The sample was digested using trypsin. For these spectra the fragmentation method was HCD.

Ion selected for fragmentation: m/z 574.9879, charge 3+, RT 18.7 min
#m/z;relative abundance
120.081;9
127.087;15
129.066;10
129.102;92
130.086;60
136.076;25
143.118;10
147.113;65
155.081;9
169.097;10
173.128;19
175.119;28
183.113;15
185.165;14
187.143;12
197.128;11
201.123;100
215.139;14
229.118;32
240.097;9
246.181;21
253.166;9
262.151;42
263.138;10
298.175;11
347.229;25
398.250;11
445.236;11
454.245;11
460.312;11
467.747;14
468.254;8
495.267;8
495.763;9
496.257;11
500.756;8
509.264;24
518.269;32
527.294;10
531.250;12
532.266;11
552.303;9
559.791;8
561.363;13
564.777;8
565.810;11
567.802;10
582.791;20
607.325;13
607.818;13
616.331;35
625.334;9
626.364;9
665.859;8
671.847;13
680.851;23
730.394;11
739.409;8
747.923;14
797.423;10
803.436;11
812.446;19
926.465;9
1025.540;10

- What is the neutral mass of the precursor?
  Take the m/z, subtract 1.00728, multiply what remains by 3, and you get 1721.942 Da.

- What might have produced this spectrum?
  VEQLRPGTSGHTLTVK
Conf.: firm

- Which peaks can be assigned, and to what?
  y1	147.11
y2	246.18
y3	347.23
y4	460.31
y5	561.36
y14++	747.92
y15++	812.45
b2	229.12
b5	626.36
b10	1025.54
y1-H2O	129.10
y1-NH3	130.09
y14-NH3++	739.41
y15-H2O++	803.44
a2	201.12
int(QLR)	398.25
int(EQLR)	527.29

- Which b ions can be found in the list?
  b2, b5 and b10.

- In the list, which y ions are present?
  y1, y2, y3, y4, y5, y14 and y15.